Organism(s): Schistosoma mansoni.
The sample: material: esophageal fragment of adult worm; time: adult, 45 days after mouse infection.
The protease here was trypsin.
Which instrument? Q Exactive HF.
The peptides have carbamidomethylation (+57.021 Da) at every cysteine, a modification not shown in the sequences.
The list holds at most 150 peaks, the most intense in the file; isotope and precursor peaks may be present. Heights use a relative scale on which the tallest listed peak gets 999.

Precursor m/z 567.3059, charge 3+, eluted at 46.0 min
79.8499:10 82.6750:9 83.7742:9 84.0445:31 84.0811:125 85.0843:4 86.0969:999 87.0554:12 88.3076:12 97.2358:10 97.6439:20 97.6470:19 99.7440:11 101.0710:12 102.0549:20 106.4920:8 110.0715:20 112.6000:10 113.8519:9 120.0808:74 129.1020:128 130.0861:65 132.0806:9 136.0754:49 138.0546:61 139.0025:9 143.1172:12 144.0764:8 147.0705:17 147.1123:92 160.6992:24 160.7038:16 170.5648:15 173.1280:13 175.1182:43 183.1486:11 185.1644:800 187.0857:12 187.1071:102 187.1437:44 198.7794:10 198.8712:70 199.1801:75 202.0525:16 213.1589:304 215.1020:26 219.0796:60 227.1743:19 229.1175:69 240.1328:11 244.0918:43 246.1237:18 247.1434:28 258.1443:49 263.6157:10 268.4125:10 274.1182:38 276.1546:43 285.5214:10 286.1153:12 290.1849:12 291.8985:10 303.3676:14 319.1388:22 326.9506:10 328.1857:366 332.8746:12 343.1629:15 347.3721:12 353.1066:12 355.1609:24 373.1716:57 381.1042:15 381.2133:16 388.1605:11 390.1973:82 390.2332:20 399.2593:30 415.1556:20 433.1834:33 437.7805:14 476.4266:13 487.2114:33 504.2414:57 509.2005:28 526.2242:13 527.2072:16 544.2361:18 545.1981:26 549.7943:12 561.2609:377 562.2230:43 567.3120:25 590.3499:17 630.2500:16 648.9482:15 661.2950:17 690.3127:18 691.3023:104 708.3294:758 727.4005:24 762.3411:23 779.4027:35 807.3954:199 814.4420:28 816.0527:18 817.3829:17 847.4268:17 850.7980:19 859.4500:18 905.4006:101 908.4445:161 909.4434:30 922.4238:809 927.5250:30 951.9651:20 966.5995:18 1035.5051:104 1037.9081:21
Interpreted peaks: 86.0969 immonium L/I, 185.1644 a(2), 213.1589 b(2), 129.1020 y(1)-H2O, 84.0811 immonium K-NH3, 187.1071 y(4)-NH3^2, 147.1123 y(1), 130.0861 y(1)-NH3, 258.1443 int(ISG), 84.0445 immonium E-H2O, 927.5250 y(9), 814.4420 y(8), 727.4005 y(7), 102.0549 immonium E, 390.2332 y(4), 110.0715 immonium H, 590.3499 y(6), 343.1629 int(VNE), 87.0554 immonium N, 240.1328 int(ISG-H2O), 85.0843 immonium K-NH3 isotope
Leading candidate: LVAM[Oxidation]VNELSHSISGVK
Probability: 0.90
Explained intensity: 36% | Bond coverage: 7 of 15 | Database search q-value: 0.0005
Likely also present: VLDVFGNNEK [z=2] - 276.1546 y(2), 328.1857 b(3), 390.1973 y(3), 504.2414 y(4), 561.2609 y(5), 708.3294 y(6), 807.3954 y(7), 922.4238 y(8), 1035.5051 y(9)